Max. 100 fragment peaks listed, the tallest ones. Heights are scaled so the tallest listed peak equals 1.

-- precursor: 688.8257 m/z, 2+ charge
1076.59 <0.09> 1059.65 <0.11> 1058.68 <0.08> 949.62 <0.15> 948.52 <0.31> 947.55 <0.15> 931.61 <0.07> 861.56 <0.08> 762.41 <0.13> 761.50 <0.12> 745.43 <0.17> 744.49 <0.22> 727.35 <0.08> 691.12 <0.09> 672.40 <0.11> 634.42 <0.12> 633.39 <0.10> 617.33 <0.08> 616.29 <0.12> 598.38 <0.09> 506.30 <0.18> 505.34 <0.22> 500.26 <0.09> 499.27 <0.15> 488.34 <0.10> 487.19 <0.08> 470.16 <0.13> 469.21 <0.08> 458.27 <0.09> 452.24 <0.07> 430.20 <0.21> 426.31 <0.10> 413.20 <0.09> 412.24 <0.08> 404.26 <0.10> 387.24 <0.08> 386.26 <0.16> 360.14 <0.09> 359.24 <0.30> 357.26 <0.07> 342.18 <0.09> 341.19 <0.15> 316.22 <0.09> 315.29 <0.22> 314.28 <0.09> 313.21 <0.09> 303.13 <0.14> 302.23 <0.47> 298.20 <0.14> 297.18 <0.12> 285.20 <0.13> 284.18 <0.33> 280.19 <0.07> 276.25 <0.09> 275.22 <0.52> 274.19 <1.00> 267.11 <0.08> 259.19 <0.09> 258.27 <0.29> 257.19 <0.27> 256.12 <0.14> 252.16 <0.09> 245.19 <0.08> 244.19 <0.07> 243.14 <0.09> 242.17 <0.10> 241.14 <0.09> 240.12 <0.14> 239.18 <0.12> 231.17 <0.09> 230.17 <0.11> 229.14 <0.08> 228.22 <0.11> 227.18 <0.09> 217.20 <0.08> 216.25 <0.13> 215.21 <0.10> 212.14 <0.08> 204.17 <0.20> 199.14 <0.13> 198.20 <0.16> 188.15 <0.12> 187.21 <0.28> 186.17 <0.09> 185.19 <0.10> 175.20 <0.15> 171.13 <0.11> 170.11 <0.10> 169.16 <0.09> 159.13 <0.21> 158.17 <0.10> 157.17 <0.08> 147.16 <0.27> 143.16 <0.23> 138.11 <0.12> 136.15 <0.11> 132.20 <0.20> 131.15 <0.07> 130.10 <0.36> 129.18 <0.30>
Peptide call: KWDADEDVDRK
Confidence in the match: 98%
Could also be: none found
Chemical formula: C58H89N17O22
Calculated monoisotopic mass: 1375.6368 Da
Mass error: +0.0 ppm
Share of listed intensity explained: 17%
Cleavages seen: 4 of 10
Precursor neutral mass: 1375.637 Da
Order not fixed by the main ion series: K1-W2, A4-D5, E6-R10
Assignments: 129.18 -> y(1)-H2O; 147.16 -> y(1); 159.13 -> imm. W; 297.18 -> b(2)-H2O; 298.20 -> b(2)-NH3; 315.29 -> b(2); 412.24 -> b(3)-H2O; 413.20 -> b(3)-NH3; 430.20 -> b(3); 598.38 -> b(5)-H2O; 616.29 -> b(5); 727.35 -> b(6)-H2O; 744.49 -> y(6)-NH3; 761.50 -> y(6); 931.61 -> a(8); 947.55 -> y(8)

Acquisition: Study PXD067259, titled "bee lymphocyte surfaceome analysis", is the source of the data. Sample organism: Apis mellifera. Sample details: material: hemocytes; extract: cell-surface tryptic shaving peptides. Digestion protease: trypsin. Precursors were fragmented using HCD; instrument: Orbitrap Exploris 240. Fragment tolerance: 0.5 m/z.